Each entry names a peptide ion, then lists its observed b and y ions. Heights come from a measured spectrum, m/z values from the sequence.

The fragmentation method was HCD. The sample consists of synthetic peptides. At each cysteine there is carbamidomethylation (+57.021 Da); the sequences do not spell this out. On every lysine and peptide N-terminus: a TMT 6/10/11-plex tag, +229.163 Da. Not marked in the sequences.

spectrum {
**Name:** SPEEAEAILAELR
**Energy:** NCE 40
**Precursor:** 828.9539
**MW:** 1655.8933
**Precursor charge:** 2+
n;MZ;rel. int.;annotation
1;175.12;62;y1
2;288.20;100;y2
3;317.20;79;b1
4;417.25;6;y3
5;488.28;10;y4
6;543.30;19;b3
7;601.37;9;y5
8;672.34;38;b4
9;714.45;13;y6
10;743.38;19;b5
11;785.49;35;y7
12;872.42;40;b6
13;914.53;9;y8
14;943.46;79;b7
15;985.57;32;y9
16;1056.54;29;b8
17;1114.61;22;y10
18;1169.63;10;b9
19;1243.65;5;y11
20;1340.71;55;y12
21;1369.70;5;b11
22;1482.79;6;b12
}

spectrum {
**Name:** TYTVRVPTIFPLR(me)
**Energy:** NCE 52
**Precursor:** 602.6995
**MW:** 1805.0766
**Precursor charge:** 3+
n;MZ;rel. int.;annotation
1;189.13;100;y1
2;331.22;49;b1
3;399.27;15;y3
4;425.75;16;b5^2+
5;475.29;4;b6^2+
6;494.28;45;b2
7;546.34;6;y4
8;574.34;7;b8^2+
9;595.33;49;b3
10;694.40;14;b4
11;760.47;5;y6
12;857.52;11;y7
}

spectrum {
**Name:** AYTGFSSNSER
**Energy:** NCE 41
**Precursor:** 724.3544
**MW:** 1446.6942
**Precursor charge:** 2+
n;MZ;rel. int.;annotation
1;175.12;100;y1
2;301.21;82;b1
3;304.16;12;y2
4;391.19;12;y3
5;464.27;33;b2
6;505.24;6;y4
7;565.32;19;b3
8;592.27;8;y5
9;622.34;45;b4
10;679.30;7;y6
11;769.41;20;b5
12;826.37;2;y7
13;856.44;9;b6
14;883.39;10;y8
15;943.47;4;b7
16;984.44;9;y9
17;1147.50;5;y10
}

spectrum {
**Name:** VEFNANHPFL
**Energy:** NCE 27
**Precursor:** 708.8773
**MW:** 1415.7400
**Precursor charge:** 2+
n;MZ;rel. int.;annotation
1;279.17;10;y2
2;329.24;4;b1
3;376.22;100;y3
4;458.28;4;b2
5;513.28;7;y4
6;521.27;68;b7^2+
7;569.80;13;b8^2+
8;605.35;2;b3
9;627.32;2;y5
10;643.33;42;b9^2+
11;719.39;4;b4
12;790.43;6;b5
13;904.47;29;b6
14;1041.53;44;b7
15;1088.52;1;y9
}

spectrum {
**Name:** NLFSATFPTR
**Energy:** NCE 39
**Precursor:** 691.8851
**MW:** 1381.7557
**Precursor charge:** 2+
n;MZ;rel. int.;annotation
1;175.12;79;y1
2;276.17;4;y2
3;344.21;100;b1
4;373.22;35;y3
5;457.30;66;b2
6;520.29;19;y4
7;604.37;40;b3
8;621.34;16;y5
9;691.40;61;b4
10;762.43;42;b5
11;779.40;34;y7
12;863.48;63;b6
13;926.47;45;y8
14;1010.55;25;b7
15;1039.56;27;y9
16;1208.65;15;b9
}

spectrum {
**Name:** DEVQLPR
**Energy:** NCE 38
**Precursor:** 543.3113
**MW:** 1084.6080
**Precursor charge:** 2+
n;MZ;rel. int.;annotation
1;175.12;36;y1
2;272.17;45;y2
3;345.20;40;b1
4;385.26;12;y3
5;474.24;52;b2
6;513.31;12;y4
7;573.31;57;b3
8;612.38;29;y5
9;701.37;100;b4
10;741.43;42;y6
11;814.45;45;b5
}

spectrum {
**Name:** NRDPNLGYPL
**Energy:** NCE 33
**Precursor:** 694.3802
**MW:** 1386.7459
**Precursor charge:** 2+
n;MZ;rel. int.;annotation
1;229.15;100;y2
2;344.21;1;b1
3;392.22;5;y3
4;413.72;5;b5^2+
5;470.26;5;b6^2+
6;498.77;33;b7^2+
7;500.31;2;b2
8;580.31;51;b8^2+
9;615.34;19;b3
10;628.83;8;b9^2+
11;773.42;3;y7
12;826.44;2;b5
13;939.52;2;b6
14;996.54;9;b7
15;1159.61;21;b8
}

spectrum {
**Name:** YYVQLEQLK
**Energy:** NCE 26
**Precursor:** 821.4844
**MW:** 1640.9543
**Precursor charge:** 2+
n;MZ;rel. int.;annotation
1;376.28;92;y1
2;393.23;100;b1
3;489.36;46;y2
4;556.30;84;b2
5;617.42;68;y3
6;655.37;94;b3
7;746.46;70;y4
8;783.42;76;b4
9;859.55;64;y5
10;896.51;49;b5
11;987.60;71;y6
12;1025.55;58;b6
13;1086.67;51;y7
14;1153.61;37;b7
15;1249.74;67;y8
16;1266.69;37;b8
}